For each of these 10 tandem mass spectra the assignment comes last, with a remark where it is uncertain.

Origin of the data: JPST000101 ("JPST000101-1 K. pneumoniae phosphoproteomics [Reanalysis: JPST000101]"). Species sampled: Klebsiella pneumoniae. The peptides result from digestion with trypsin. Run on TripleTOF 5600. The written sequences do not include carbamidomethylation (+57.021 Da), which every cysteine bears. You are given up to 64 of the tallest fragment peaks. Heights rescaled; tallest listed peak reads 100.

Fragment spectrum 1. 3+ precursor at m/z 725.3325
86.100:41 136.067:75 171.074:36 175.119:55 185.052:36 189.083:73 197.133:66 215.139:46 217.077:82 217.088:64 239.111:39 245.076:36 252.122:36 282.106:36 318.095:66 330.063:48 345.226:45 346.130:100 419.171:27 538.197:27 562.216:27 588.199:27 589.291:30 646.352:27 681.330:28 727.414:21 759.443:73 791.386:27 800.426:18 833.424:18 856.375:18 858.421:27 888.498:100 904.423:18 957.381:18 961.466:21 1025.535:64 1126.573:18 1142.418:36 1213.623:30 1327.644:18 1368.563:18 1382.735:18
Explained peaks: 175.119 = y1+ +R; 345.226 = y3+ +VA; 646.352 = y6+ +TAE; 759.443 = y7+ +L; 1025.535 = y9+ +HE; 1126.573 = y10+ +T; 1213.623 = y11+ +S; 1327.644 = y12+ +N; 346.130 = b3+ +TDE; 189.083 = a2+; 318.095 = internal DSD
Candidates:
* TDEIDSDANSTHELTAEVAR: 90%
Precursor mass error: -0.7 ppm | Share of listed intensity explained: 33% | Bond coverage: 9 of 19 | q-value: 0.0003 | Observed mass: 2172.976 Da

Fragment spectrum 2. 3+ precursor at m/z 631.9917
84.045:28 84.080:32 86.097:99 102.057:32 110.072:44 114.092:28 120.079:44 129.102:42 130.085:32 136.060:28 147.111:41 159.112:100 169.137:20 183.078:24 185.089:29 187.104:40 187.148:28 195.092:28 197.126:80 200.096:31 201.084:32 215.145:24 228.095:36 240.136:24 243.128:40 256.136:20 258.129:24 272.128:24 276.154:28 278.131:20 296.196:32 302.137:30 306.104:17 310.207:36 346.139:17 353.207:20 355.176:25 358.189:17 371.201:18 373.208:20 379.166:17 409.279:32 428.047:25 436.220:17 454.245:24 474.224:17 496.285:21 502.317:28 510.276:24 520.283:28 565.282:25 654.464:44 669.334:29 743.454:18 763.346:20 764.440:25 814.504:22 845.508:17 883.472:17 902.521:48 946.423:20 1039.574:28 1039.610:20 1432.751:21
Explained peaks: 147.111 = y1+ +K; 276.154 = y2+ +E; 502.317 = y4+ +LL; 845.508 = y7+ +TLE; 902.521 = y8+ +G; 1039.574 = y9+ +H; 520.283 = y9++; 129.102 = y1-H2O+; 130.085 = y1-NH3+; 159.112 = a2+; 84.045 = Imm-E-H2O; 84.080 = Imm-K-NH3; 86.097 = Imm-L/I; 110.072 = Imm-H; 120.079 = Imm-F
Candidates:
* SVSSAEFFHGTLELLEK: 90%
Precursor mass error: +0.7 ppm | Share of listed intensity explained: 33% | Bond coverage: 6 of 16 | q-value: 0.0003 | Observed mass: 1892.953 Da

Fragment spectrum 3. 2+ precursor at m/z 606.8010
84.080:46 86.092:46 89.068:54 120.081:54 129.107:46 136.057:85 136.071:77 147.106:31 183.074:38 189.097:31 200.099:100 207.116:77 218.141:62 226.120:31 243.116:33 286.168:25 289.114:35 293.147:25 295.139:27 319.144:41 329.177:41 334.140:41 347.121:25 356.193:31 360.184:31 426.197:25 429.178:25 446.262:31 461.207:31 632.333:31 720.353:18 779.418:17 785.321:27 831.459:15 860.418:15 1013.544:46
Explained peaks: 446.262 = y4+; 632.333 = y6+ +AD; 200.099 = b2+ +AQ; 329.177 = y3-H2O+; 183.074 = b2-NH3+; 334.140 = internal FAD; 84.080 = Imm-K-NH3; 120.081 = Imm-F
Candidates:
* AQFSFADVEAK: 90%
Precursor mass error: +4.3 ppm | Share of listed intensity explained: 27% | Bond coverage: 3 of 10 | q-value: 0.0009 | Observed mass: 1211.587 Da

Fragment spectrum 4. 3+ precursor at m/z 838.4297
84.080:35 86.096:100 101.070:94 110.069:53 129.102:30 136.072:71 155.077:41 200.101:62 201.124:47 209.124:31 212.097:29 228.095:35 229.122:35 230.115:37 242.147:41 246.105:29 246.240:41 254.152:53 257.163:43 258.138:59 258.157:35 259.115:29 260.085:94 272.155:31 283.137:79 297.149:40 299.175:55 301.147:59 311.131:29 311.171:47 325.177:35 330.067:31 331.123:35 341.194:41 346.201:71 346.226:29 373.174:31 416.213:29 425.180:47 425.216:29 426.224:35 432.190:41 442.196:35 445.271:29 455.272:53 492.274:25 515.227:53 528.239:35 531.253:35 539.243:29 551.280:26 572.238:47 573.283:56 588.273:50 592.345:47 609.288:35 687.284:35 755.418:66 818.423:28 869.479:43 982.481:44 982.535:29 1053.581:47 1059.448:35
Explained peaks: 445.271 = y4+; 592.345 = y5+ +F; 755.418 = y6+ +Y; 982.535 = y8+ +IN; 1053.581 = y9+ +A; 869.479 = y16++; 301.147 = b3+ +ATQ; 432.190 = b4+ +M; 531.253 = b5+ +V; 129.102 = y1-H2O+; 257.163 = y2-H2O+; 283.137 = b3-H2O+; 331.123 = internal ASGD; 373.174 = internal SGDI; 425.180 = internal NYF; 84.080 = Imm-K-NH3; 86.096 = Imm-L/I; 101.070 = Imm-Q
Candidates:
* ATQMVSSAIASGDIQAINYFVAQK: 90%
Precursor mass error: +1.6 ppm | Share of listed intensity explained: 32% | Bond coverage: 9 of 23 | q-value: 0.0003 | Observed mass: 2512.267 Da

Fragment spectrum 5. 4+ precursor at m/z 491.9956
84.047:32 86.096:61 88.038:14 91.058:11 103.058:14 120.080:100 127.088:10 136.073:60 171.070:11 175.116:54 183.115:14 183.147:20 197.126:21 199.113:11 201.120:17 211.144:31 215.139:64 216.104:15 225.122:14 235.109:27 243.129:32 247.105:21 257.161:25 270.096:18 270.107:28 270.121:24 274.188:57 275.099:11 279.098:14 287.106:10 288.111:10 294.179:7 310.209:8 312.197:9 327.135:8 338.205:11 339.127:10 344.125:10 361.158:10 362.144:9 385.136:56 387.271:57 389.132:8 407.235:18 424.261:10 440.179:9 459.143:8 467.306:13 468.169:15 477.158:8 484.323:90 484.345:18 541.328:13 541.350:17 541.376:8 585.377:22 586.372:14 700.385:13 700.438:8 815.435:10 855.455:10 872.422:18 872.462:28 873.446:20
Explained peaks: 175.116 = y1+ +R; 274.188 = y2+ +V; 387.271 = y3+ +I; 484.323 = y4+ +P; 585.377 = y5+ +T; 700.385 = y6+ +D; 815.435 = y7+ +D; 872.462 = y8+ +G; 257.161 = y2-NH3+; 467.306 = y4-NH3+; 225.122 = b2-H2O+; 338.205 = b3-H2O+; 215.139 = a2+; 183.147 = internal PI-CO; 211.144 = internal PI; 270.107 = internal PGD; 279.098 = internal YD; 385.136 = internal PGDD; 389.132 = internal GDDT; 86.096 = Imm-L/I; 88.038 = Imm-D; 120.080 = Imm-F; 136.073 = Imm-Y
Candidates:
* ELLSQYDFPGDDTPIVR: 99%
Precursor mass error: +0.3 ppm | Share of listed intensity explained: 60% | Bond coverage: 8 of 16 | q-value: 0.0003 | Source protein: Elongation factor Tu (tufA, A6TEX7) | Observed mass: 1963.953 Da

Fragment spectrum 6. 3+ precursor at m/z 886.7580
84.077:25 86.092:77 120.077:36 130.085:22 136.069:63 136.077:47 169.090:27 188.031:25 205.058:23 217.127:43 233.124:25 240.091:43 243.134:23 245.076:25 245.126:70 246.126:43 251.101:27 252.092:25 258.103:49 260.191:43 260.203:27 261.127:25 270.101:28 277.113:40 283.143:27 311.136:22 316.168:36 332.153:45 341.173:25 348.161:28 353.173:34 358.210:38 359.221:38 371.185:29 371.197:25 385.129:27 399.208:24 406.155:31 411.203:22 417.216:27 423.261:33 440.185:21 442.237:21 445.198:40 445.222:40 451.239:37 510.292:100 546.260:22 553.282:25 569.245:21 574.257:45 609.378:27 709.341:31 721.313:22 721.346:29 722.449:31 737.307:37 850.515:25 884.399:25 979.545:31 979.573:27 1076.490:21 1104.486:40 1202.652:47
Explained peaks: 260.203 = y2+ +LK; 423.261 = y3+ +Y; 510.292 = y4+ +S; 722.449 = y6+ +IV; 850.515 = y7+ +Q; 979.545 = y8+ +E; 261.127 = b2+ +YP; 737.307 = b6+; 884.399 = b7+ +F; 1104.486 = b9+ +YG; 130.085 = y1-NH3+; 233.124 = a2+; 316.168 = internal PAF; 371.197 = internal IEQ; 440.185 = internal EFY; 574.257 = internal PAFEE; 136.077 = Imm-Y
Candidates:
* YPAFEEFYGM[Oxidation]EDAIEQIVSYLK: 90%
Precursor mass error: +10.3 ppm | Share of listed intensity explained: 28% | Bond coverage: 10 of 21 | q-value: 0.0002 | Observed mass: 2657.252 Da

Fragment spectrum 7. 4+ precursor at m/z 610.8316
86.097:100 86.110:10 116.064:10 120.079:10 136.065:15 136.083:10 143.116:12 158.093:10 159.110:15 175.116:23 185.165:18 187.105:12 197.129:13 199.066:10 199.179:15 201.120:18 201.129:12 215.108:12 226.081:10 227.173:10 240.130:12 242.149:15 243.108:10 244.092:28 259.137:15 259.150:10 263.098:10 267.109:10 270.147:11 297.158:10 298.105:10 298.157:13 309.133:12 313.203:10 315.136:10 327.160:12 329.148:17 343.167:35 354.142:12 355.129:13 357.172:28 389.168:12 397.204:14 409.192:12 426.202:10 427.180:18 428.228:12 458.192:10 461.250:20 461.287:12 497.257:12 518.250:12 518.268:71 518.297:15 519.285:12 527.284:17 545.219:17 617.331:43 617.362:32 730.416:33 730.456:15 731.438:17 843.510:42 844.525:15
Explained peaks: 175.116 = y1+ +R; 461.250 = y4+ +GQT; 518.268 = y5+ +G; 617.331 = y6+ +V; 730.416 = y7+ +L; 843.510 = y8+ +I; 527.284 = b5+; 158.093 = y1-NH3+; 259.137 = y2-NH3+; 143.116 = a2+; 242.149 = internal AGL; 243.108 = internal GGQ; 244.092 = internal DAG; 389.168 = internal SVSD; 86.097 = Imm-L/I
Candidates:
* VALQDAGLSVSDINDVILVGGQTR: 90%
Precursor mass error: +0.2 ppm | Share of listed intensity explained: 40% | Bond coverage: 7 of 23 | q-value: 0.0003 | Source protein: Chaperone protein DnaK (dnaK, A6T4F4) | Observed mass: 2439.297 Da

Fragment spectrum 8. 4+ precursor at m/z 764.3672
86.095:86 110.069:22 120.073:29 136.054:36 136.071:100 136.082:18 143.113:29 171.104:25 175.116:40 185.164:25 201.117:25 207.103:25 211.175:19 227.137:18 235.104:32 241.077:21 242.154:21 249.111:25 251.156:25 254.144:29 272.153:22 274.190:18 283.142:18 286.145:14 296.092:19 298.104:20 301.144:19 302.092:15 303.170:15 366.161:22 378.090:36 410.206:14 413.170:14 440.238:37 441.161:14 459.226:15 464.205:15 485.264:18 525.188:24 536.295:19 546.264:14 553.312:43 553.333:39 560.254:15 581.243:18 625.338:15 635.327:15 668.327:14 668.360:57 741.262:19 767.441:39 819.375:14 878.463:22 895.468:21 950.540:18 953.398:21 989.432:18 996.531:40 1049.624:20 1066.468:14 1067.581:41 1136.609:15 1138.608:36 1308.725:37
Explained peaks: 175.116 = y1+ +R; 440.238 = y3+ +HQ; 553.312 = y4+ +I; 668.360 = y5+ +D; 895.468 = y7+ +QV; 996.531 = y8+ +T; 1067.581 = y9+ +A; 1138.608 = y10+ +A; 1308.725 = y12+ +GL; 953.398 = b8+; 536.295 = y4-NH3+; 878.463 = y7-NH3+; 185.164 = a2+; 242.154 = internal GLA; 86.095 = Imm-L/I; 110.069 = Imm-H
Candidates:
* IVDDM[Oxidation]FDTMYAEEGIGLAATQVDIHQR: 75%
* IVDDMFDTM[Oxidation]YAEEGIGLAATQVDIHQR: 15%
The peaks do not settle the modification site.
Source protein: Peptide deformylase (def, A6TEU0) | Observed mass: 3053.440 Da

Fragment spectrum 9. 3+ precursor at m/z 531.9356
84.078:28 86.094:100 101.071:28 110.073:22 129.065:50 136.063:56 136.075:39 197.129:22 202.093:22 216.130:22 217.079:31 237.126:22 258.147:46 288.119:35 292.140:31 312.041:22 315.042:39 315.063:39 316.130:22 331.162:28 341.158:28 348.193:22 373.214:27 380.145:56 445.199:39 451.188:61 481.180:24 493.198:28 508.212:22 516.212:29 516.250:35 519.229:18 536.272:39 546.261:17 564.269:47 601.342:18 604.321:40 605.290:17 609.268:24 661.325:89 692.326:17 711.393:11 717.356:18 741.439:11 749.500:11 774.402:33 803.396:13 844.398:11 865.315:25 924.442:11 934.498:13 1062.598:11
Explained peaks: 348.193 = y3+ +NSK; 661.325 = y7+; 331.162 = y7++; 774.402 = y8+ +I; 380.145 = b3+ +YTD; 451.188 = b4+ +A; 564.269 = b5+ +L; 692.326 = b6+ +Q; 216.130 = y2-H2O+; 445.199 = y4-NH3+; 516.250 = y5-NH3+; 546.261 = b5-H2O+; 237.126 = a2+; 536.272 = a5+; 288.119 = internal TDA; 86.094 = Imm-L/I; 101.071 = Imm-Q; 136.075 = Imm-Y
Candidates:
* YTDALQQIGAANNSK: 99%
Precursor mass error: +3.5 ppm | Share of listed intensity explained: 46% | Bond coverage: 7 of 14 | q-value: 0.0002 | Observed mass: 1592.785 Da

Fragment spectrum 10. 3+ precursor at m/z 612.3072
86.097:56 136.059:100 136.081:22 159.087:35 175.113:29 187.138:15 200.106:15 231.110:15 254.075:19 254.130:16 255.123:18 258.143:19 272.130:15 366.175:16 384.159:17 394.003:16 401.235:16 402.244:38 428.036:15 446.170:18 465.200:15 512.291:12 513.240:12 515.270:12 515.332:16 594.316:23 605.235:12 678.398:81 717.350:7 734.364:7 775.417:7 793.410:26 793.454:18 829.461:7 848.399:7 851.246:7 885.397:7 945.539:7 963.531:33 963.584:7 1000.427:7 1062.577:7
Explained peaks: 402.244 = y3+ +INR; 515.332 = y4+ +L; 678.398 = y5+ +Y; 793.410 = y6+ +D; 963.531 = y8+ +GL; 446.170 = b4+; 775.417 = y6-H2O+; 86.097 = Imm-L/I
Candidates:
* DSWGAAGQVGLDYLINR: 90%
Precursor mass error: -0.6 ppm | Share of listed intensity explained: 32% | Bond coverage: 6 of 16 | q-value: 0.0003 | Observed mass: 1833.900 Da